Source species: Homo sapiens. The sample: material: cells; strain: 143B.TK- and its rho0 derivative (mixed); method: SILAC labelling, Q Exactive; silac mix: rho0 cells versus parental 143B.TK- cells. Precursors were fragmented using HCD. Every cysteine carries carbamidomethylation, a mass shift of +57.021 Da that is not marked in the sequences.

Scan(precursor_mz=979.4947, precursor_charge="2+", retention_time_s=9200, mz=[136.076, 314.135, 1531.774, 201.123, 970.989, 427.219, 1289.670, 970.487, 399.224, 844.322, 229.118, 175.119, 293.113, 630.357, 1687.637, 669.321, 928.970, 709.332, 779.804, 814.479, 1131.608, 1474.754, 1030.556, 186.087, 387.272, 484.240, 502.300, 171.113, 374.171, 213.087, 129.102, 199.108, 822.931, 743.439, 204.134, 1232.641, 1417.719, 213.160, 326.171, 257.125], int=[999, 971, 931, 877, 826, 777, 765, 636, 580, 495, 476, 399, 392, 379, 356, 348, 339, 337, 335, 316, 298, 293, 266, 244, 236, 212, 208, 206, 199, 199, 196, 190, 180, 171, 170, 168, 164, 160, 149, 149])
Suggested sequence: TPDIGGQGTTSEAIQDVIR, probability 0.99
PTMs: none | Theoretical neutral mass: 1956.9752 Da | Error: -0.2 ppm | Share of listed intensity explained: 77% | Protein: Isocitrate dehydrogenase [NAD] subunit gamma, mitochondrial (IDH3G, P51553) | Residues: 363-381 | Protein's organism: Homo sapiens | Precursor neutral mass: 1956.975 Da | Stretches of unproven order: S11-E12, V17-I18
Annotation: [(175.119, "y1 +R"), (387.272, "y3 +VI"), (502.300, "y4 +D"), (630.357, "y5 +Q"), (743.439, "y6 +I"), (814.479, "y7 +A"), (1030.556, "y9 +SE"), (1131.608, "y10 +T"), (1232.641, "y11 +T"), (1289.670, "y12 +G"), (1417.719, "y13 +Q"), (1474.754, "y14 +G"), (1531.774, "y15 +G"), (822.931, "y16++ +I"), (928.970, "y18++ +PD"), (199.108, "b2 +TP"), (314.135, "b3 +D"), (427.219, "b4 +I"), (484.240, "b5 +G"), (669.321, "b7 +GQ"), (171.113, "a2"), (399.224, "a4"), (970.487, "precursor-H2O++"), (970.989, "precursor-NH3++"), (186.087, "internal-GQ"), (201.123, "internal-DI-CO"), (213.087, "internal-PD"), (213.160, "internal-VI"), (229.118, "internal-DI"), (326.171, "internal-PDI")]